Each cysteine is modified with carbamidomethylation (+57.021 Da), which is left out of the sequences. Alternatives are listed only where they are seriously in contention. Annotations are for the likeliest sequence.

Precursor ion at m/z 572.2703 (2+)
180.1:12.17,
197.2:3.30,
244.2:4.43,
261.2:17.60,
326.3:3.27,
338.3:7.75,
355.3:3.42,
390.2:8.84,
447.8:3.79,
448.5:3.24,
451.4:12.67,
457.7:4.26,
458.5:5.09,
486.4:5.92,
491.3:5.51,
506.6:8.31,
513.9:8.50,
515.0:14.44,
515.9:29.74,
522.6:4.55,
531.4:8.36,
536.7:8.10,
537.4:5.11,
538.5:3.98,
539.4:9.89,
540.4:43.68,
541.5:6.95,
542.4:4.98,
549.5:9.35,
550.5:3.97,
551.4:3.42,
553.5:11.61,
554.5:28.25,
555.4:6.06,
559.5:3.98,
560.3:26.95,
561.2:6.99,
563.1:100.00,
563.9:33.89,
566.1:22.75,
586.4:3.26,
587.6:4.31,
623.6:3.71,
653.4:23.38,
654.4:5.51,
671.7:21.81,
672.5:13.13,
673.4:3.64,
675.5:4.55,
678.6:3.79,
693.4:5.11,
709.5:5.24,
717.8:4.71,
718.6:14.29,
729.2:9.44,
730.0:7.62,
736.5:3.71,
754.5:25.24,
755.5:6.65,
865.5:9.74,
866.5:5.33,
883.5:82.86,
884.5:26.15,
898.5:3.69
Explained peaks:
| m/z | ion |
|---|---|
| 338.3 | y2 +YR |
| 451.4 | y3 +I |
| 653.4 | y5 +SD |
| 754.5 | y6 +T |
| 883.5 | y7 +E |
| 515.9 | y8^2+ +M[+15.9949] |
| 261.2 | b2 +LM[+15.9949] |
| 390.2 | b3 +E |
| 491.3 | b4 +T |
| 693.4 | b6 +SD |
| 736.5 | y6-H2O |
| 865.5 | y7-H2O |
| 560.3 | b5-H2O |
| 563.1 | parent-H2O^2+ |
| 561.2 | b5-H2O 13C |
| 654.4 | y5 13C |
| 755.5 | y6 13C |
| 884.5 | y7 13C |
Leading candidate: LM[+15.9949]ETSDIYR [0.99]
Precursor mass error: -1.5 ppm | Bonds covered: 6 of 8

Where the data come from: The sample was prepared from Magallana gigas. Conditions of this sample: material: gill mitochondria; extract: phosphoprotein-enriched mitochondrial proteins. Protease used: trypsin. Fragment masses are of low resolution, good to about 0.5 m/z.